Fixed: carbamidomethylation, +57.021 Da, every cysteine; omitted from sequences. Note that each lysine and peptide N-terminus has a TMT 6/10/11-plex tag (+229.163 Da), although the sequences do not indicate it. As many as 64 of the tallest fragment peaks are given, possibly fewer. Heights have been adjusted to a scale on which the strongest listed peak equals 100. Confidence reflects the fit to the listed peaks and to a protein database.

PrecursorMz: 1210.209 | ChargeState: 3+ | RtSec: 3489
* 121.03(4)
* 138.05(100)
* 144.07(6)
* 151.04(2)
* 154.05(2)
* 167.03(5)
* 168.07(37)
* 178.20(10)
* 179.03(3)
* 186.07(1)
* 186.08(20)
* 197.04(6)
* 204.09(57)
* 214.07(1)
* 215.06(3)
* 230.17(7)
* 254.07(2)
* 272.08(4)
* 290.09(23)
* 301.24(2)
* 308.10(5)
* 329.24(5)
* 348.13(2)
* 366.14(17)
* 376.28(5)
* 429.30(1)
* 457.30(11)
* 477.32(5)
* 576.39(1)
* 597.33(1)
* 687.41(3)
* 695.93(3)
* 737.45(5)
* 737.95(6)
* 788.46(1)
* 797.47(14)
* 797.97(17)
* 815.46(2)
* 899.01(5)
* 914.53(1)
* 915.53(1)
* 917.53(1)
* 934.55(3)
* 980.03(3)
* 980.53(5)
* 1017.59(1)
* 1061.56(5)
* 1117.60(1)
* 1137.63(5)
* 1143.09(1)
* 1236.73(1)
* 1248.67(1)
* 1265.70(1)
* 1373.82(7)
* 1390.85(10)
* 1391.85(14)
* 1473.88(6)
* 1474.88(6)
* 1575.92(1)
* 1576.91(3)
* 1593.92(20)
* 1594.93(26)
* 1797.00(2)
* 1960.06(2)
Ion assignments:
376.28  y1 +K
477.32  y2 +T
576.39  y3 +V
934.55  y6 +PFN
329.24  b1 +V
457.30  b2 +Q
815.46  b5 +PFN
914.53  b6 +V
917.53  y6-17
301.24  a1
429.30  a2
138.05  HexNAc fragment
144.07  HexNAc fragment
168.07  HexNAc-2H2O
186.08  HexNAc-H2O
204.09  HexNAc
290.09  NeuGc-H2O
308.10  NeuGc
366.14  HexHexNAc
695.93  Y0^2
899.01  Y2^2
980.03  Y3^2
1390.85  Y0
1593.92  Y1
1797.00  Y2
230.17  intact tag
915.53  b6 isotope
980.53  Y3^2 isotope
1391.85  Y0 isotope
1594.93  Y1 isotope
Top hit: VQPFN[Glycan:HexNAc4Hex5NeuGc2]VTK isolated at M+1
Chance of being right: 90%
Formula: C143[13C]8H245N19[15N]2O79
Calculated monoisotopic mass: 3626.6009 Da
Intensity explained: 75%
Backbone bonds with an ion: 5 of 7
From protein: Lysosome-associated membrane glycoprotein 2 (Lamp2, P17047)
Taxon: Mus musculus
Precursor neutral mass: 3627.605 Da (M+1 peak)
Residues whose order the peaks leave open: P3-N5

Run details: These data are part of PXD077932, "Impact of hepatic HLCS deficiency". Source organism: Mus musculus. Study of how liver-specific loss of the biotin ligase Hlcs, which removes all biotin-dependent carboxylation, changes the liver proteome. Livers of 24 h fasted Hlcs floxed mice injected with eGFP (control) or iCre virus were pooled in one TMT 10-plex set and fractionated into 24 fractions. The sample: run type: fraction series; material: liver; genotype: Hlcs floxed; time: 24 h fasted; tmt mix: eGFP-injected control and iCre-injected Hlcs liver knockout; fraction: 6. Enzyme: trypsin. Fragmentation: HCD; instrument: Orbitrap Fusion Lumos.